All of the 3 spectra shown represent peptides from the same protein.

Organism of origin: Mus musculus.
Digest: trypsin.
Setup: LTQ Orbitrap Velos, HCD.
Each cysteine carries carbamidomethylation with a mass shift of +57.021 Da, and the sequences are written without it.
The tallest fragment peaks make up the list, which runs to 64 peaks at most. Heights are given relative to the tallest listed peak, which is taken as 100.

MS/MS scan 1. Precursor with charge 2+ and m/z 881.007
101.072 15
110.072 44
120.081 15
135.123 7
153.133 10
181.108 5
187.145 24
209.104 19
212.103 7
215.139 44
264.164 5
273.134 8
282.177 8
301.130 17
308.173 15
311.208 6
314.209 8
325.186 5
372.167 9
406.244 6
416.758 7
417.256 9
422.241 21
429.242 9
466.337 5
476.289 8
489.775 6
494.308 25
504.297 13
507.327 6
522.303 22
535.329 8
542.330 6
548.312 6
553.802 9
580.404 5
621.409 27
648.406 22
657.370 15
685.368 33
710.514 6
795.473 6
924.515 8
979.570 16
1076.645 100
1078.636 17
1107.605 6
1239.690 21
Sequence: TLVAHYPPVQILFEK(+6) (99%)
Matched peaks: y1 (153.13) | y2 (282.18) | y3 (429.24) | y4 (542.33) | y9 (1076.65) | b2 (215.14) | b3 (314.21) | b5 (522.30) | b6 (685.37) | b9²⁺ (489.78) | b10²⁺ (553.80) | y1-H2O (135.12) | y2-H2O (264.16) | b5-H2O (504.30) | a2 (187.15) | a5 (494.31) | a6 (657.37) | AH-CO internal (181.11) | AH internal (209.10) | HY-CO internal (273.13) | HY internal (301.13) | VAH internal (308.17) | PVQ internal (325.19) | AHY internal (372.17) | PPVQ internal (422.24) | PPVQIL internal (648.41) | imm. Q (101.07) | imm. H (110.07) | imm. F (120.08)

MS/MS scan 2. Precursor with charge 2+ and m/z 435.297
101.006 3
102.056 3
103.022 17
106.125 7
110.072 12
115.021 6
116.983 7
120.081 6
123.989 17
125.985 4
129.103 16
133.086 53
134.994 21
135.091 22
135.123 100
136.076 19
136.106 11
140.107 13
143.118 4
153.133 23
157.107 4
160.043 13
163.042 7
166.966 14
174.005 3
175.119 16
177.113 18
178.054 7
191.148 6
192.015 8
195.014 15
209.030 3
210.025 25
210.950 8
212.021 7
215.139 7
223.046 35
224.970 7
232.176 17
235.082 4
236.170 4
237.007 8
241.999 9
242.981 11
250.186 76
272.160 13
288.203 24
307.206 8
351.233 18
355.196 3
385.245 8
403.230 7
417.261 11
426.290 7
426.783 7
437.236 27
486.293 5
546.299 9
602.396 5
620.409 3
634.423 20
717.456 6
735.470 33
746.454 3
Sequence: K(+6)TGLITPK(+6) (99%)
Matched peaks: y1 (153.13) | y2 (250.19) | y3 (351.23) | y6 (634.42) | y7 (735.47) | b2 (236.17) | b6 (620.41) | b7 (717.46) | y1-H2O (135.12) | y1-NH3 (136.11) | y2-H2O (232.18) | b6-H2O (602.40) | parent-H2O²⁺ (426.29) | parent-NH3²⁺ (426.78) | TGL internal (272.16) | TGLI internal (385.25)

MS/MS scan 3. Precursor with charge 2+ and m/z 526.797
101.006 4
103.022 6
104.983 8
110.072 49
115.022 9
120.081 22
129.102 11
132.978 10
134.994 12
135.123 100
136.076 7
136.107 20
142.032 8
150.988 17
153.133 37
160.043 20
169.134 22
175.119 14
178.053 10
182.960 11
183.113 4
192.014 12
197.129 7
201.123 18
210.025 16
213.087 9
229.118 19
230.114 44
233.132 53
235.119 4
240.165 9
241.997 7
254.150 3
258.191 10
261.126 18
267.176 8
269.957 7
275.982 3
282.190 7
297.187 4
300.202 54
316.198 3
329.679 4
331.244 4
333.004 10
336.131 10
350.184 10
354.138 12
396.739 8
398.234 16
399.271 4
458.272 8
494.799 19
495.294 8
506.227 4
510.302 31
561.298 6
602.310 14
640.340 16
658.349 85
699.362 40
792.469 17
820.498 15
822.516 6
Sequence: M(ox)LK(+6)PYTGSK(+6) (99%)
Matched peaks: y1 (153.13) | y2 (240.17) | y3 (297.19) | y4 (398.23) | y5 (561.30) | y6 (658.35) | y6²⁺ (329.68) | y7 (792.47) | y7²⁺ (396.74) | b2 (261.13) | y1-H2O (135.12) | y1-NH3 (136.11) | y6-H2O (640.34) | b2-CH4SO (197.13) | b3-CH4SO (331.24) | a2 (233.13) | parent-CH4SO²⁺ (494.80) | PYTGS internal (506.23) | imm. Y (136.08)

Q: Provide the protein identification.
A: DNA mismatch repair protein Msh6 (Msh6, P54276).

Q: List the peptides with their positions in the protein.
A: MLKPYTGSK (147-155), TLVAHYPPVQILFEK (583-597), KTGLITPK (920-927).

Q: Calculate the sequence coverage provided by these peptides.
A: covered=32; length=1358 residues; coverage=2%